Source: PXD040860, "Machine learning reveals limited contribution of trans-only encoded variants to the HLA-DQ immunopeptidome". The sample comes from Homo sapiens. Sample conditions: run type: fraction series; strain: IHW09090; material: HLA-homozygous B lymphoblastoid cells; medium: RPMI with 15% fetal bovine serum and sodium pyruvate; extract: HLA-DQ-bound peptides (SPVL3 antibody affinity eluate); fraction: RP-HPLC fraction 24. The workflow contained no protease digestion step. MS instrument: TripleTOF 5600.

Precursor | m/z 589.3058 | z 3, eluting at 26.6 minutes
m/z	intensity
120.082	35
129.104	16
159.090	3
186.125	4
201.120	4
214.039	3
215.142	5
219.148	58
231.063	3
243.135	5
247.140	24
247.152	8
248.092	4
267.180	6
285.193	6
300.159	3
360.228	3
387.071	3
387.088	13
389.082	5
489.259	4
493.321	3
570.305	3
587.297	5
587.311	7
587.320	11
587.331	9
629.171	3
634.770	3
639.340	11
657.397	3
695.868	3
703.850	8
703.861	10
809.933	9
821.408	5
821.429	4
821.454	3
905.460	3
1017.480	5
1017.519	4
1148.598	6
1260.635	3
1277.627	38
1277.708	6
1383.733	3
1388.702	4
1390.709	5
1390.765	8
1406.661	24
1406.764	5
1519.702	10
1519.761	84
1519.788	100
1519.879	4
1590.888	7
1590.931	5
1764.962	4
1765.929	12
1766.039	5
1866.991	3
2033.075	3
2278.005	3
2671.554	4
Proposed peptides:
1. FVLEGWGRSFPSVRE	99%
PTMs: none
Molecular formula: C82H120N22O22
Monoisotopic mass: 1764.8948 Da
Matched intensity: 46%
Bonds covered: 7 of 14
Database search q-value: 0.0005
From protein: Non-receptor tyrosine-protein kinase TYK2 (TYK2, P29597)
Measured neutral mass: 1764.896 Da
Order taken from the database: F1-V2, G5-G7, S9-F10, P11-R14
Assignments:
587.311  y5
821.408  y7
489.259  y8^2
1277.627  y11
1406.661  y12
703.850  y12^2
1519.761  y13
247.140  b2
360.228  b3
809.933  b14^2
1017.519  y9-NH3
1260.635  y11-NH3
219.148  a2
120.082  imm(F)
159.090  imm(W)